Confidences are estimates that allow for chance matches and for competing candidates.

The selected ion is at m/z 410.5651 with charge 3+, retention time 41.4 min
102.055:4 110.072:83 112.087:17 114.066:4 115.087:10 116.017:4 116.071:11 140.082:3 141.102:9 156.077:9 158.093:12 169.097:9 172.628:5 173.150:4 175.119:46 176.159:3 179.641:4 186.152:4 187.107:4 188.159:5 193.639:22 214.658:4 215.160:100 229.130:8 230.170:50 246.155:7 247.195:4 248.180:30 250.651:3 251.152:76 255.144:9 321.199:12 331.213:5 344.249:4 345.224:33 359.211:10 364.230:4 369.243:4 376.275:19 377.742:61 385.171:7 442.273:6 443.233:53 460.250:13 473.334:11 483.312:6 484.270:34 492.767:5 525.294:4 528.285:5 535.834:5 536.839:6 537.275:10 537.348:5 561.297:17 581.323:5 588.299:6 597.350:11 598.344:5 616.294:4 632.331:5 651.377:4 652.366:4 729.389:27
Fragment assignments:
| m/z | ion |
|---|---|
| 112.087 | immonium R-NH3 |
| 158.093 | y(1)-NH3 |
| 175.119 | y(1) |
| 193.639 | b(1)^2 |
| 229.130 | y(2)-NH3 |
| 230.170 | cleaved tag |
| 246.155 | y(2) |
| 251.152 | b(2)^2 |
| 345.224 | y(3) |
| 385.171 | internal DPAT |
| 443.233 | b(6)^2 |
| 460.250 | y(4) |
| 484.270 | b(2)-NH3 |
| 492.767 | b(7)^2 |
| 528.285 | b(8)^2 |
| 561.297 | y(5) |
| 581.323 | b(3)-NH3 |
| 598.344 | b(3) |
| 632.331 | y(6) |
| 651.377 | b(4)-H2O |
| 652.366 | b(4)-NH3 |
| 729.389 | y(7) |
Putative peptide: [+229.1629]-RDPATDVAR
Estimated confidence: secure, 99%
Other candidates: none found
Elemental formula: C48[13C]4H89N16[15N]O17
Calculated mass: 1228.6727 Da
Error: +0.6 ppm
Bond coverage: 8 of 8
From protein: protein-glutamine gamma-glutamyltransferase (TGM3, F6YMM5)
Location: 202-210
Species: Equus caballus
Residues whose order the peaks leave open: none

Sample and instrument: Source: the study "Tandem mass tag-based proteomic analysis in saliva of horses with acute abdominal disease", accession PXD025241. Organism(s): Equus caballus. Experimental condition: material: saliva; mixed conditions: acute abdominal disease and healthy horses with pooled internal standard. Digestion of the proteins employed trypsin. Mass spectrometer: Q Exactive Plus.